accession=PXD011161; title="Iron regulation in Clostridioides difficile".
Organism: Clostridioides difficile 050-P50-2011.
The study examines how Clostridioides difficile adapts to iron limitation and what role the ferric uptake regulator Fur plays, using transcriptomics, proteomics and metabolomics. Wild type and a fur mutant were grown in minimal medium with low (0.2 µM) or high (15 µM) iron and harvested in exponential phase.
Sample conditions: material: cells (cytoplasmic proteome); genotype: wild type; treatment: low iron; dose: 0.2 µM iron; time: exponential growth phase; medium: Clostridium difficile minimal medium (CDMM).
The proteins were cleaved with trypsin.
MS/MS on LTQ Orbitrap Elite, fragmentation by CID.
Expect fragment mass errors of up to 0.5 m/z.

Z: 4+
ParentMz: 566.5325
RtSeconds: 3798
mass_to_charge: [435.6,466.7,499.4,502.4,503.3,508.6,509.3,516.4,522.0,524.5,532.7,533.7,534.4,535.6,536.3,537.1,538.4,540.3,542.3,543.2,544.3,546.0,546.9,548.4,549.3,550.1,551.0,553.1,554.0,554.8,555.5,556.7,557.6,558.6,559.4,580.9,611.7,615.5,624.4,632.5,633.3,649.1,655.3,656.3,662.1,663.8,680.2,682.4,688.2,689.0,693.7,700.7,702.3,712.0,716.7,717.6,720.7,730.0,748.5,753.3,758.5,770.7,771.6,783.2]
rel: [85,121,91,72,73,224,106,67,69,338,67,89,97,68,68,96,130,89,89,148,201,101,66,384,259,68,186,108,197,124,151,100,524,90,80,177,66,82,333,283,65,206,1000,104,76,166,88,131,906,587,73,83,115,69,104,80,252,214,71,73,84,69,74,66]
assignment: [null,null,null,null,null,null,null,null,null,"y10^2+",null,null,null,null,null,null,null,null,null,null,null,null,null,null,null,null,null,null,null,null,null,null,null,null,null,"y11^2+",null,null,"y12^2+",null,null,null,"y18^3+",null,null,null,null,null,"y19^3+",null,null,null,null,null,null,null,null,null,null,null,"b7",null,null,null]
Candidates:
* NSVSKEIEESIDSATGKTPDR, probability 0.98
Modified residues: none; Formula: C92H155N27O39; Intensity explained: 27%; Bonds covered: 6 of 20; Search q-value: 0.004; Protein's organism: Clostridioides difficile; Order not shown by the fragments: N1-S2, S4-I7, D12-R21